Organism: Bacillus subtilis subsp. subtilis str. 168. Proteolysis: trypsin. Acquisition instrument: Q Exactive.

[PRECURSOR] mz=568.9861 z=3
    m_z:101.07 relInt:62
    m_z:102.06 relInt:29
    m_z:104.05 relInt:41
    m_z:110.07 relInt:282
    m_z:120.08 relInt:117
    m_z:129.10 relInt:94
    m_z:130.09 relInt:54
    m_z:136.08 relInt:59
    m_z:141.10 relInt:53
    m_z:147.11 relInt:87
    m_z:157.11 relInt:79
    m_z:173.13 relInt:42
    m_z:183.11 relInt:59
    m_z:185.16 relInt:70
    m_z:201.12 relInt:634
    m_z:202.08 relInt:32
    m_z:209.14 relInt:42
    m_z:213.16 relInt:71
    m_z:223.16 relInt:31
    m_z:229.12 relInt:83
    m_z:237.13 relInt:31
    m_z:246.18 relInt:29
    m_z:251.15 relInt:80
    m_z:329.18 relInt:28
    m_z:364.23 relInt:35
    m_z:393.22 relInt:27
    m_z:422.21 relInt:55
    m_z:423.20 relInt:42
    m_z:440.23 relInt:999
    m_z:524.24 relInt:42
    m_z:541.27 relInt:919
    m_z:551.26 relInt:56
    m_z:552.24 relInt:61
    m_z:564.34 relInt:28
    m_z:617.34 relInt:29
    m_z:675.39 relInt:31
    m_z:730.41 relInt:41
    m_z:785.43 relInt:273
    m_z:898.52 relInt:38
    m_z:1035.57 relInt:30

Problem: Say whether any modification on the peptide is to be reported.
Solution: No, there is none to report.

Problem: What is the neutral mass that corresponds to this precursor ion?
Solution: Evaluating 3 × (m/z − 1.00728) gives 1703.936 Da.

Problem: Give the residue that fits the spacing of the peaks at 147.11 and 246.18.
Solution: The gap amounts to 99.07; the matching residue is valine (V) at residue mass 99.07.

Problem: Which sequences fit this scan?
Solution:
#1 DLQSLIHLPAFSHVK (0.99)

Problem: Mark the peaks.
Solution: y1 147.11, y2 246.18, y5 617.34, y7 785.43, y7^2 393.22, y8 898.52, y9 1035.57, b2 229.12, y1-H2O 129.10, y1-NH3 130.09, y13-NH3^2 730.41, a2 201.12, a3 329.18, internal LIH 364.23, Imm-Q 101.07, Imm-H 110.07, Imm-F 120.08

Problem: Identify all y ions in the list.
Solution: y1, y2, y5, y7, y8 and y9.

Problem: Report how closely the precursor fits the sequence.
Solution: +0.3 ppm, based on a calculated m/z of 568.9859.